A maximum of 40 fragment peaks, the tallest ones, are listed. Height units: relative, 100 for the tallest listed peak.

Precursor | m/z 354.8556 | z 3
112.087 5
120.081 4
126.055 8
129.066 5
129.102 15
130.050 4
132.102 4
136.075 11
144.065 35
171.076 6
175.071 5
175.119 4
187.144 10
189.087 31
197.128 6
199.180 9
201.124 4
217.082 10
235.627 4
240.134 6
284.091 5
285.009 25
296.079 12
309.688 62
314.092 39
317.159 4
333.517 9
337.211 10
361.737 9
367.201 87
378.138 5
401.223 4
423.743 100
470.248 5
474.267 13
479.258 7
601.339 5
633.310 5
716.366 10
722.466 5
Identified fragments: imm R-NH3 = 112.087, y1 = 175.119, a2 = 189.087, internal-SL = 201.124, b2 = 217.082, y5^2 = 309.688, y6^2 = 367.201, y3-NH3 = 401.223, y7^2 = 423.743, y8^2 = 474.267, y5-NH3 = 601.339, y6-NH3 = 716.366
Putative peptide: DTIDSLRSR - firm
Mods: none; Calculated mass: 1061.5465 Da; Precursor mass error: -1.5 ppm; Intensity explained: 55%; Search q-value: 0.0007; Measured neutral mass: 1061.545 Da; Order not fixed by the main ion series: S5-S8

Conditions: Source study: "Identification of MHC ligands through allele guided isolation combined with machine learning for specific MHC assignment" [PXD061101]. This one is from Homo sapiens. Sample conditions: strain: LP-1; material: cell line MHC class I immunopeptides; extract: 50% acetonitrile C18 elution. Keep in mind that nobody digested this sample with a protease before measuring it. Recorded with HCD fragmentation (instrument: Q Exactive).